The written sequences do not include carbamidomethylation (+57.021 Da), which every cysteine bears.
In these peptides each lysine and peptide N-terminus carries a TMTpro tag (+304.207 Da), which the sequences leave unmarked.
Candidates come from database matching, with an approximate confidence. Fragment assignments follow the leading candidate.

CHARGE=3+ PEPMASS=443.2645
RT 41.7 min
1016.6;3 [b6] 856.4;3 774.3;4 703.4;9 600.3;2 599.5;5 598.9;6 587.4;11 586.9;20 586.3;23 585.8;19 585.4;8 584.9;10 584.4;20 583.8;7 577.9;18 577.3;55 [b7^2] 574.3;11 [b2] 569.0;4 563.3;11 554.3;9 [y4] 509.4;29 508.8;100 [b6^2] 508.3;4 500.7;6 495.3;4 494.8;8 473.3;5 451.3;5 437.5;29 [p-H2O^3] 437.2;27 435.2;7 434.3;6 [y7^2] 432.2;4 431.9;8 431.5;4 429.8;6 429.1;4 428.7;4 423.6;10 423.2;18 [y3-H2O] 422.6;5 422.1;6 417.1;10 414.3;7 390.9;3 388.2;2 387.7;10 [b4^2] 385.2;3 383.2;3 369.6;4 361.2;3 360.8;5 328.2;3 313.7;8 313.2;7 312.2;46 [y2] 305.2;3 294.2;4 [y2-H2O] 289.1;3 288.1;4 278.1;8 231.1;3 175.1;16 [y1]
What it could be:
1. RLAEIEHR, 95%
Modified residues: only the fixed ones; Calculated mass: 1326.7693 Da; Cleavages seen: 5 of 7; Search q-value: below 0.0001

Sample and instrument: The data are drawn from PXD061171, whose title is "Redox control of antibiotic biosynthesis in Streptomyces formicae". The biological material was derived from Streptomyces formicae. The proteins had been digested by trypsin. The peptide ions were fragmented by CID; the mass spectrometer was Orbitrap Eclipse. Expect fragment mass errors of up to 0.5 m/z.